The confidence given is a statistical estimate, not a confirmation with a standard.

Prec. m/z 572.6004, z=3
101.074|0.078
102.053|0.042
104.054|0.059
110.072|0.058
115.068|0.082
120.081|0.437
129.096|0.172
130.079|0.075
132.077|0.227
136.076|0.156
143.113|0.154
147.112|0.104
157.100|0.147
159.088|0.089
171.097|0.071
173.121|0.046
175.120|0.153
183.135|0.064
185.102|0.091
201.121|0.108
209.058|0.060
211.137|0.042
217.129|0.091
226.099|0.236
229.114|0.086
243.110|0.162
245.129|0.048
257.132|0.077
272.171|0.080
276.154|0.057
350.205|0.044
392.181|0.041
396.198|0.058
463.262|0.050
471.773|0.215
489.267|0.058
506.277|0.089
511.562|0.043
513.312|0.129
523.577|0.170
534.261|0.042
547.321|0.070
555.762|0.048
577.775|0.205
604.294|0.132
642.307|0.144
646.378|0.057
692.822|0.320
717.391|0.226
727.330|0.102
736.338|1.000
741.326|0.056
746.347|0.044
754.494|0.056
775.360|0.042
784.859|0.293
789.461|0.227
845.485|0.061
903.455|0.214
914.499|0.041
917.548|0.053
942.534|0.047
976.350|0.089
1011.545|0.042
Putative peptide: FPSTESFETEETRR
Confidence in the match: 99%
Mods: none
Molecular formula: C73H110N20O28
Calculated mass: 1714.7798 Da
Explained intensity: 37%
Backbone bonds with an ion: 7 of 13
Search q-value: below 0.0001
Observed mass: 1714.779 Da
Residues whose order the peaks leave open: F7-R13
Peak annotations: y12 2+ = 736.338, imm(F) = 120.081, y11 2+ = 692.822, y13 2+ = 784.859, y9 2+ = 577.775, y13 3+ = 523.577, y1 = 175.120, y10 2+ = 642.307, y12-H2O 2+ = 727.330, b2 = 245.129, y8 2+ = 534.261

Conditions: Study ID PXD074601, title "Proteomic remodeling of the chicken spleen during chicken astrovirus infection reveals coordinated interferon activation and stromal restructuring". The material is from Gallus gallus. The study asks how chicken astrovirus infection, linked to white chick syndrome, changes the spleen proteome. Twenty-one-day-old specific-pathogen-free White Leghorn chickens were orally infected with the virus or given PBS, and spleens taken 4 days later were compared by label-free quantitative proteomics and integrated with earlier RNA-seq data. Sample details: strain: specific-pathogen-free White Leghorn; material: spleen; time: 4 days post-infection. The sample was digested using trypsin. The mass spectrometer used for acquisition was Q Exactive.